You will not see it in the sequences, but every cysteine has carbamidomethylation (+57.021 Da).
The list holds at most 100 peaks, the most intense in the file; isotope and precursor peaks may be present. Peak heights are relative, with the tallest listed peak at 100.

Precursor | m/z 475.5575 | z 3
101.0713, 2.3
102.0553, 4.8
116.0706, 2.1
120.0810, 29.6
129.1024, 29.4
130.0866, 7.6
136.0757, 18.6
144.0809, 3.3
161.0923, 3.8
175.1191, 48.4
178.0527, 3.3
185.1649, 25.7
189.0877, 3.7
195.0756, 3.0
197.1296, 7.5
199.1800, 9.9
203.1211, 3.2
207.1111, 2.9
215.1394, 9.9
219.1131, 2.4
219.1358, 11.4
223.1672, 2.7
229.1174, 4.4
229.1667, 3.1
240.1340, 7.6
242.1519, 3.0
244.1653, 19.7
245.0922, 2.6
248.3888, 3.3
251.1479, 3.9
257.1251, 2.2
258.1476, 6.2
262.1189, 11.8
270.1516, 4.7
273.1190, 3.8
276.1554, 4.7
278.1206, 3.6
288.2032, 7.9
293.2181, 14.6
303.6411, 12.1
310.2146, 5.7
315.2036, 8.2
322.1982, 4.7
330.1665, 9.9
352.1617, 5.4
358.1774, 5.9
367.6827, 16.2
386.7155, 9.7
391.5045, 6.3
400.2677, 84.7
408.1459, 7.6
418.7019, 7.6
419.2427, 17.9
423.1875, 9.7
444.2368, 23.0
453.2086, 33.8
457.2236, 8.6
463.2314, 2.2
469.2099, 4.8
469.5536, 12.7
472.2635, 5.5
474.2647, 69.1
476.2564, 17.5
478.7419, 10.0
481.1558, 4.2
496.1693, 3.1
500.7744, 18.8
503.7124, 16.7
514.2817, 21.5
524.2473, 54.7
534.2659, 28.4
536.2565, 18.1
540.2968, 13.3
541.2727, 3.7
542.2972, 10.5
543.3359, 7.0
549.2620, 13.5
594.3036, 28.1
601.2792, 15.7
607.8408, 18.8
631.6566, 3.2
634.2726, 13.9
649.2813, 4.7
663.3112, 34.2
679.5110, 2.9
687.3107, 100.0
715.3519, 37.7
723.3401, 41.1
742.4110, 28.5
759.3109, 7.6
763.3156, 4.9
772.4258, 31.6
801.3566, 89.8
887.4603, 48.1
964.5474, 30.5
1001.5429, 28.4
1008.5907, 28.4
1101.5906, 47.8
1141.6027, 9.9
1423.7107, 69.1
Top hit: (pyro)-QEIDRHEDMLR [90%]
PTMs: cyclisation to pyroglutamate on the N-terminus; Formula: C58H93N19O21S; Theoretical neutral mass: 1423.6514 Da; Bond coverage: 7 of 10; Species: Chlamydomonas reinhardtii; Precursor neutral mass: 1423.651 Da; Order not shown by the fragments: Q1-I3, R5-H6
Peak labels: 175.12 = y1 +R, 288.20 = y2 +L, 419.24 = y3 +M, 534.27 = y4 +D, 663.31 = y5 +E, 478.74 = y7²⁺ +RH, 536.26 = y8²⁺ +D, 503.71 = b8²⁺, 469.55 = p-H2O³⁺, 101.07 = imm Q, 102.06 = imm E

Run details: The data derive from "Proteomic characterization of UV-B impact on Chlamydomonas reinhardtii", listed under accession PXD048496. The sample analysed here came from Chlamydomonas reinhardtii. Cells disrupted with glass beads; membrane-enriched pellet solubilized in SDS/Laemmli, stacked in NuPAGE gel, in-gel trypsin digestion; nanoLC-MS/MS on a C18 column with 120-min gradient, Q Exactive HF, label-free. Sample details: material: cells, membrane-enriched pellet; treatment: UV-B; time: 16 h; medium: High Salt Medium. Proteins were digested with trypsin. The experiment used Q Exactive HF as its mass spectrometer.